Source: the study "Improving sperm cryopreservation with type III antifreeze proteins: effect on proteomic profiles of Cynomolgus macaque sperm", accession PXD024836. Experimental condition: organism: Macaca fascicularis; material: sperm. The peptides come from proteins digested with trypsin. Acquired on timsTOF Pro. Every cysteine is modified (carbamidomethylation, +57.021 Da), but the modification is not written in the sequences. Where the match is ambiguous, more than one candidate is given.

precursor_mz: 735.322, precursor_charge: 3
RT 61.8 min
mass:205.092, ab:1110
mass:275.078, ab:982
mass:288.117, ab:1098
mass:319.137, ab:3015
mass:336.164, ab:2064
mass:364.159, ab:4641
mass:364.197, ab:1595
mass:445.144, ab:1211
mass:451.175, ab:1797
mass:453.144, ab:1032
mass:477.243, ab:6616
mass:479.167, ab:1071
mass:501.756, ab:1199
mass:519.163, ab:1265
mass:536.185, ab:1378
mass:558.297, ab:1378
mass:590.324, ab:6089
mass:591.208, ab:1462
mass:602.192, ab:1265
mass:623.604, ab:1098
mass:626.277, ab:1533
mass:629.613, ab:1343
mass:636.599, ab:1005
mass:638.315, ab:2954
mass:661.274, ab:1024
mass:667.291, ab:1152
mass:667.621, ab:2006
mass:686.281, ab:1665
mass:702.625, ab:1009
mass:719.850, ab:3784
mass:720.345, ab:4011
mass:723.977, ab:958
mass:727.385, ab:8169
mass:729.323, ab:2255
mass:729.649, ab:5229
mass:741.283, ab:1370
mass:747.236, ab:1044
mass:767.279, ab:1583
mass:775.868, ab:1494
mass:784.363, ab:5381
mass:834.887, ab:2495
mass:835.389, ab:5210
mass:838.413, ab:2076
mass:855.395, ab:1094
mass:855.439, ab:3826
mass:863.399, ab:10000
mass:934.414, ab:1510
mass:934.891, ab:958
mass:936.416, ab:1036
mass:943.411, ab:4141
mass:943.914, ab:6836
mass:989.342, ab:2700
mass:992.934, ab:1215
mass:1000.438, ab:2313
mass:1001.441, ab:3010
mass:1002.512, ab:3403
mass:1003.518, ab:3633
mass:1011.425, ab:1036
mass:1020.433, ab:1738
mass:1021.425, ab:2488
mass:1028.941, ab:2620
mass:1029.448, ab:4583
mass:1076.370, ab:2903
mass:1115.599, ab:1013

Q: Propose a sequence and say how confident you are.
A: FGNCGTEYCLFQHILCGK (confidence 0.99)

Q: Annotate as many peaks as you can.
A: {"b2": 205.09, "NC internal": 275.08, "GTE internal": 288.12, "b3": 319.14, "y3": 364.16, "y6²⁺": 364.20, "GTEY internal": 451.18, "y4": 477.24, "b4": 479.17, "y8²⁺": 501.76, "b5-NH3": 519.16, "b5": 536.19, "y9²⁺": 558.30, "y5": 590.32, "y10²⁺": 638.32, "y16³⁺": 667.29, "y16³⁺+i": 667.62, "y11²⁺": 719.85, "y11²⁺+i": 720.35, "y6": 727.39, "parent-H2O³⁺": 729.32, "parent-NH3³⁺": 729.65, "y12²⁺": 784.36, "y13²⁺": 834.89, "y7-NH3": 838.41, "y7": 855.44, "y14²⁺": 863.40, "y15-H2O²⁺": 934.41, "y15-NH3²⁺": 934.89, "y15²⁺": 943.41, "y15²⁺+i": 943.91, "y16²⁺": 1000.44, "y8": 1002.51, "y8+i": 1003.52, "b17-H2O²⁺": 1020.43, "y17²⁺": 1028.94, "y17²⁺+i": 1029.45, "y9": 1115.60}